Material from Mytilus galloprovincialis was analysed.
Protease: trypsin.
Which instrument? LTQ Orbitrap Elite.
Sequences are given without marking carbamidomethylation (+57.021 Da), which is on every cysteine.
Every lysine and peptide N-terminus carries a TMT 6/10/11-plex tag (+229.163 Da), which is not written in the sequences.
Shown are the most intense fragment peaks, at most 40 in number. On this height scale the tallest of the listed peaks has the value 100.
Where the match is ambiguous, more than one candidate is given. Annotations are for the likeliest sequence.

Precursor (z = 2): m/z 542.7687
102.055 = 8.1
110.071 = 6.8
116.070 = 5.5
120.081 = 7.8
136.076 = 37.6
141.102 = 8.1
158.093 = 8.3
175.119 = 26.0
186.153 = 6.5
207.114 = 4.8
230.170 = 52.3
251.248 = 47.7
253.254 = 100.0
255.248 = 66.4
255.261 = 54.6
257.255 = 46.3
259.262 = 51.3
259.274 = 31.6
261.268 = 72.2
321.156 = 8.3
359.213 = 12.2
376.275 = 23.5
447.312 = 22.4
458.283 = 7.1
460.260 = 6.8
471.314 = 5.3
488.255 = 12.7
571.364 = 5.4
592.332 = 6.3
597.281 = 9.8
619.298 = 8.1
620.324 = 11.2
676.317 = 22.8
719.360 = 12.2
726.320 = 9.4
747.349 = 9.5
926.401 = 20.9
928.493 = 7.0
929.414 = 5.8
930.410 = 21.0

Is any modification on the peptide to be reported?
Negative.

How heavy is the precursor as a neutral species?
1083.523 Da, obtained as 2 × (m/z − 1.00728).

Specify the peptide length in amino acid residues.
7 amino acid residues.

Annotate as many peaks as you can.
175.119 y1 +R, 597.281 y5, 726.320 y6 +E, 359.213 b1 +E, 488.255 b2 +E, 619.298 b3 +M, 676.317 b4 +G, 747.349 b5 +A, 158.093 y1-NH3, 321.156 y2-NH3, 460.260 a2, 719.360 a5, 102.055 immonium E, 136.076 immonium Y, 230.170 intact tag

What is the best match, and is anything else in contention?
EEMGAYR [almost certain]

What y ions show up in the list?
y1, y5 and y6.

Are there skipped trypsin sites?
The peptide contains none.

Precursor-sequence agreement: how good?
Taking 542.7684 as the calculated m/z, the error equals +0.6 ppm.

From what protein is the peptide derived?
Isoleucine--tRNA ligase, cytoplasmic (MGAL_10B019699, A0A8B6DZ60), residues 710 to 716.